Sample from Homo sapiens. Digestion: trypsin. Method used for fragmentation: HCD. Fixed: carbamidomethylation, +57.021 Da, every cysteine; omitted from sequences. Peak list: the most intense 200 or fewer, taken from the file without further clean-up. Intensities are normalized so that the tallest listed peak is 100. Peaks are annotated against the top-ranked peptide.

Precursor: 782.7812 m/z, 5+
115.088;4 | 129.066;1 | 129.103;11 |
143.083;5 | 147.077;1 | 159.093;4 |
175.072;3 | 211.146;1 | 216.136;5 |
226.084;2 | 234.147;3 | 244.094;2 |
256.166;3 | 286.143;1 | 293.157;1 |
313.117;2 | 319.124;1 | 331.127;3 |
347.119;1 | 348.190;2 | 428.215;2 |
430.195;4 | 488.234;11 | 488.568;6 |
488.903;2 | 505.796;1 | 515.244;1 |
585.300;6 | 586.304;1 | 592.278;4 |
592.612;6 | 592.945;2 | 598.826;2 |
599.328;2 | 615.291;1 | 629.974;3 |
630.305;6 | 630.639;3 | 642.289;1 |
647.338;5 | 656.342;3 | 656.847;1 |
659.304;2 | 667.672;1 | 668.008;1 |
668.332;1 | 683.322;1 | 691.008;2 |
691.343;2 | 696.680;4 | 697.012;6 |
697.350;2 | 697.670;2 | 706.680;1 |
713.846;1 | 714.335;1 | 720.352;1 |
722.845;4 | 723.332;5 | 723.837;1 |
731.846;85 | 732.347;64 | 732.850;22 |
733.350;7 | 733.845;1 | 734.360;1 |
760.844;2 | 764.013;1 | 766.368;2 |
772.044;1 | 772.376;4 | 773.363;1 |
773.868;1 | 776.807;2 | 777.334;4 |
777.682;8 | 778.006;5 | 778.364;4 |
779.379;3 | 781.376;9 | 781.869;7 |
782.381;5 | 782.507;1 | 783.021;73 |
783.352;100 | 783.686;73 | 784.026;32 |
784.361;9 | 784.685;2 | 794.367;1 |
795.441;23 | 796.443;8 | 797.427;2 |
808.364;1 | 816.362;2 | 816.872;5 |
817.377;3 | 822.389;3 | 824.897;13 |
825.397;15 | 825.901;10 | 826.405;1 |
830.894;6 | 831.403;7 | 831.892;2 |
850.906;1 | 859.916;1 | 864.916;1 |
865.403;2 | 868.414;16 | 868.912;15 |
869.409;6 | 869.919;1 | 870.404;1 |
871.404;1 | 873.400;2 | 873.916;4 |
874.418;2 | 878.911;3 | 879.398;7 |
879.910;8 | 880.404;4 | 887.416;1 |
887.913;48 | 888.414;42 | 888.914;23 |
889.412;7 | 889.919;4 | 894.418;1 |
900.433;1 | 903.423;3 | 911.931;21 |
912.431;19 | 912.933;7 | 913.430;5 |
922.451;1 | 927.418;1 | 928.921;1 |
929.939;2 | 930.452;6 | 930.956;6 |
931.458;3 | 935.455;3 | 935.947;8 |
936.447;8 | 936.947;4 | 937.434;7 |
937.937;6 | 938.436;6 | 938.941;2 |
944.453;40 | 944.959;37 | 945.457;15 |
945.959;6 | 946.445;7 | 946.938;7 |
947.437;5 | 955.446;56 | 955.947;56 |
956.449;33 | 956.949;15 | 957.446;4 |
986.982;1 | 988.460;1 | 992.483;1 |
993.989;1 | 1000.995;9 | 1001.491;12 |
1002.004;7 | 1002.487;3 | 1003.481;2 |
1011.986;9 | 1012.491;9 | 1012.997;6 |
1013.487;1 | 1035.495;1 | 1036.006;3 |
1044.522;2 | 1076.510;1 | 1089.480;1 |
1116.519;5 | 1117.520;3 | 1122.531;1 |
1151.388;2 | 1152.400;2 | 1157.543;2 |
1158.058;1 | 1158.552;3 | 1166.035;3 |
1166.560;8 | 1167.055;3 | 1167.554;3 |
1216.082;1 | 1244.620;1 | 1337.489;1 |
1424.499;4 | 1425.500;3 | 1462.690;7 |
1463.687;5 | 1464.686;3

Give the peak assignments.
y2 (234.147), y3 (348.190), y6 (647.338), y13^2+ (683.322), y14 (1462.690), y14^2+ (731.846), y14^3+ (488.234), y16^2+ (824.897), y17^2+ (868.414), y18^2+ (911.931), y19^2+ (955.446), y20^2+ (1011.986), b2 (143.083), b3 (256.166), b5 (428.215), b6 (515.244), b9 (887.416), b10 (988.460), b11 (1116.519), b12 (1244.620), b15^2+ (766.368), b16^2+ (830.894), b17^2+ (887.913), b17^3+ (592.278), b18^2+ (944.453), b18^3+ (629.974), b19^2+ (1000.995), b19^3+ (667.672), b20^2+ (1044.522), b20^3+ (696.680), y1-H2O (129.103), y2-H2O (216.136), y6-NH3 (630.305), y14-H2O^2+ (722.845), y14-NH3^2+ (723.332), y18-NH3^2+ (903.423), y19-H2O^2+ (946.445), b16-NH3^2+ (822.389), b17-H2O^2+ (878.911), b17-NH3^2+ (879.398), b18-H2O^2+ (935.455), b18-NH3^2+ (935.947), b19-NH3^2+ (992.483), b20-NH3^2+ (1036.006), b22-H2O^2+ (1122.531), b23-NH3^2+ (1166.560), b24-NH3^2+ (1216.082), a2 (115.088), parent-NH3^5+ (779.379), int. SS-CO (147.077), int. SS (175.072), int. EN-H2O (226.084), int. EN (244.094), int. LGD (286.143), int. PSADRD (642.289), y14^3+ isotope (488.568), y14^3+ 2nd isotope (488.903), b17^3+ isotope (592.612), b17^3+ 2nd isotope (592.945), b19^3+ isotope (668.008), b20^3+ isotope (697.012), b20^3+ 2nd isotope (697.350), y14-NH3^2+ isotope (723.837), y14^2+ isotope (732.347), y14^2+ 2nd isotope (732.850), y14^2+ 3rd isotope (733.350), y16^2+ isotope (825.397), y16^2+ 2nd isotope (825.901), y16^2+ 3rd isotope (826.405), b16^2+ isotope (831.403), y17^2+ isotope (868.912), y17^2+ 2nd isotope (869.409), b17^2+ isotope (888.414), b17^2+ 2nd isotope (888.914), b17^2+ 3rd isotope (889.412), y18^2+ isotope (912.431), y18^2+ 2nd isotope (912.933), y18^2+ 3rd isotope (913.430), b18-NH3^2+ isotope (936.447), b18-NH3^2+ 2nd isotope (936.947), b18^2+ isotope (944.959), b18^2+ 2nd isotope (945.457), b18^2+ 3rd isotope (945.959), y19^2+ isotope (955.947), y19^2+ 2nd isotope (956.449), y19^2+ 3rd isotope (956.949), b19^2+ isotope (1001.491), y20^2+ isotope (1012.491), y20^2+ 2nd isotope (1012.997), b11 isotope (1117.520), b23-NH3^2+ isotope (1167.055), b23-NH3^2+ 2nd isotope (1167.554), y14 isotope (1463.687), y14 2nd isotope (1464.686)

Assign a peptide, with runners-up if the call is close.
AALGDSKEDTQKASEENLLSSSSVPSADRDSSPTTNSK (confidence 99%)

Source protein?
Eukaryotic translation initiation factor 4E transporter (EIF4ENIF1, Q9NRA8), residues 721 to 758.